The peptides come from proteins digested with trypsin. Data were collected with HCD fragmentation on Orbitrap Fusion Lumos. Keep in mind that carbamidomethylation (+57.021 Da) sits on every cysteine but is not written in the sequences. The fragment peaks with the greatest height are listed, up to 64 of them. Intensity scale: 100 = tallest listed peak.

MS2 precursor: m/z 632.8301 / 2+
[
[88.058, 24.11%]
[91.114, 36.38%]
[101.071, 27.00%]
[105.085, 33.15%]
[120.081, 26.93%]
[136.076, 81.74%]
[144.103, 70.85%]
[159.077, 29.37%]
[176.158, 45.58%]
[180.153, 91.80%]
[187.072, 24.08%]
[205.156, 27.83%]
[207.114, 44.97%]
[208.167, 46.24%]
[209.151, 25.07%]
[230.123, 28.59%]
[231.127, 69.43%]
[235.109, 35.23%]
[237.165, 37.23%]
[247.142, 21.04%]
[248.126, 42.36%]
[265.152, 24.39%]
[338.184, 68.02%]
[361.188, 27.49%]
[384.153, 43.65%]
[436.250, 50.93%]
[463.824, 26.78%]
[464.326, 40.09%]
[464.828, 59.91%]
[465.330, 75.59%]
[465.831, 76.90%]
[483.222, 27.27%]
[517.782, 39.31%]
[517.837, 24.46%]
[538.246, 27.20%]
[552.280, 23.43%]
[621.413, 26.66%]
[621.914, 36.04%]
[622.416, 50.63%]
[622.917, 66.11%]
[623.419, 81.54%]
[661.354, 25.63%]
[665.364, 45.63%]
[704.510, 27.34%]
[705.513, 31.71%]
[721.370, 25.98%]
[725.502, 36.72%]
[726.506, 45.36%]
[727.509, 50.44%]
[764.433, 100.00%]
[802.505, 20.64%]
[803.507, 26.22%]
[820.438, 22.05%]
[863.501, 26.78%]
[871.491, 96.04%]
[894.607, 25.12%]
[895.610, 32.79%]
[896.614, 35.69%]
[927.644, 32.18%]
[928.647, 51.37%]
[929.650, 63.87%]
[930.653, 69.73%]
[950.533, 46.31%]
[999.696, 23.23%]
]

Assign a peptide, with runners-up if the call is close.
DAQSVVIVDYR - 99%

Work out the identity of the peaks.
101.071	Q immonium
136.076	Y immonium
159.077	a2
187.072	b2
338.184	y2
384.153	b4-H2O
483.222	b5-H2O
552.280	y4
665.364	y5
764.433	y6
863.501	y7
950.533	y8

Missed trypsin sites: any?
None were missed.

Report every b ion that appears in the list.
b2.

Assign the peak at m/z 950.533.
The m/z 950.533 peak is y8, meaning the last 8 residues (SVVIVDYR), charge 1+.

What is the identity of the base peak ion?
The m/z 764.433 peak is y6, meaning the last 6 residues (VIVDYR), charge 1+.